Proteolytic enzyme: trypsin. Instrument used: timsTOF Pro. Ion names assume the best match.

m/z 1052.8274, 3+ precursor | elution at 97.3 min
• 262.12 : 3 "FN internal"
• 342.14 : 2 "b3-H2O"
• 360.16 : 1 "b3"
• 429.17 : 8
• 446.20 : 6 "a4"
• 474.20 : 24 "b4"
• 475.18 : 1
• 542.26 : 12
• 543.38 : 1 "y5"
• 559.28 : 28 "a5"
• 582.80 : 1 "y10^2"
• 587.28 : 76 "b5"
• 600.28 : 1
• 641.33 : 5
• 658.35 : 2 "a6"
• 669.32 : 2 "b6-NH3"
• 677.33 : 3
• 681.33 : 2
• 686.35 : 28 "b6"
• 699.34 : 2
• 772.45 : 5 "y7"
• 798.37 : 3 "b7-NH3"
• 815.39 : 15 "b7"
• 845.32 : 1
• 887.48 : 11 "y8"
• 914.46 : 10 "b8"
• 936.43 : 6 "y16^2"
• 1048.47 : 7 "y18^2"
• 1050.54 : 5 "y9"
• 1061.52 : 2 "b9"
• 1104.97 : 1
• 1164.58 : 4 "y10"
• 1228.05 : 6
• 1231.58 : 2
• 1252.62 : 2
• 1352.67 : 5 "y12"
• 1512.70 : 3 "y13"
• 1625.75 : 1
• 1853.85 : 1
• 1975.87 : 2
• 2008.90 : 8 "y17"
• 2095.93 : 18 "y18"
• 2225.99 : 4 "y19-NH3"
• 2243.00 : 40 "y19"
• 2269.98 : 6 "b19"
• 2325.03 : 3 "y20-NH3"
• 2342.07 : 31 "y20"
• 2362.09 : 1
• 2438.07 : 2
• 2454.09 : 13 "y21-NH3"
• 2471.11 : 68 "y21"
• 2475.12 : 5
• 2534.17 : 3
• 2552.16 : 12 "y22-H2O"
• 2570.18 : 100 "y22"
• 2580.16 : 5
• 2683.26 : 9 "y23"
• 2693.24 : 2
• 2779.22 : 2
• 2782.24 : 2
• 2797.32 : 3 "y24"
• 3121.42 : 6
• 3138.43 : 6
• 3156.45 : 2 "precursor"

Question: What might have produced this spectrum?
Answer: (-17.03)-QTFNIVEVFSHPDFC(+57.02)TSNYDNDIALVK (99%)

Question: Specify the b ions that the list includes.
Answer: b3, b4, b5, b6, b7, b8, b9 and b19.

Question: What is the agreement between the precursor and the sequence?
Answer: The computed m/z is 1052.8255; the error is therefore +1.8 ppm.

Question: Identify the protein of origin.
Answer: trypsin (LOC101448046, M4V2E4, Salmo salar), residues 57 to 83.